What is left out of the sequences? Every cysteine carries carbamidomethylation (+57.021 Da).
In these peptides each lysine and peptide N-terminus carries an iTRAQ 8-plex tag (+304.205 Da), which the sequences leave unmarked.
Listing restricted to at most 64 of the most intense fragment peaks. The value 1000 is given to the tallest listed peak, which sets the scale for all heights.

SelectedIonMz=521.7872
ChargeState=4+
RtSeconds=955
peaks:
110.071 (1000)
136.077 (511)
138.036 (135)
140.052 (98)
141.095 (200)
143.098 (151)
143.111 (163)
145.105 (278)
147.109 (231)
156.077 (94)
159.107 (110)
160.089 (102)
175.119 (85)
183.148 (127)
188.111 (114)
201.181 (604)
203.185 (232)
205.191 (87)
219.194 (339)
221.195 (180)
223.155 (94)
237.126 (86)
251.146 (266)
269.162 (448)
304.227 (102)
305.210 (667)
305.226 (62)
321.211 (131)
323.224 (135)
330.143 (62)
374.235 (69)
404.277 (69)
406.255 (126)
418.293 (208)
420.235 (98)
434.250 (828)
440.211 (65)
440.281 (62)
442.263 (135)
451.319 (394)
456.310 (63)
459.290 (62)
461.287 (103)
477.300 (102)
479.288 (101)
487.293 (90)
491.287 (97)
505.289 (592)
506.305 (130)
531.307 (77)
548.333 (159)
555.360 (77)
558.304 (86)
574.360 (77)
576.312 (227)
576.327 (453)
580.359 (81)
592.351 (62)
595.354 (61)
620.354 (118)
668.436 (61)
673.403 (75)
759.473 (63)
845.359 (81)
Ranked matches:
1) EAAM[Oxidation]ATYDKPIHI (0.98)
Mods: oxidation on M4; Elemental formula: C79[13C]14H150N22[15N]2O27S; Calculated mass: 2083.1233 Da; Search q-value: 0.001; Order not fixed by the main ion series: M4-T6, Y7-D8, K9-I11, H12-I13
Identified fragments: 269.162 y2, 456.310 y5++, 595.354 y7++, 434.250 b1, 505.289 b2, 576.327 b3, 461.287 y4-H2O, 406.255 a1, 477.300 a2, 548.333 a3, 110.071 imm H, 136.077 imm Y

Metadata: Material from Arachis hypogaea was analysed. Protein cleavage by trypsin. Mass spectrometer used: TripleTOF 5600.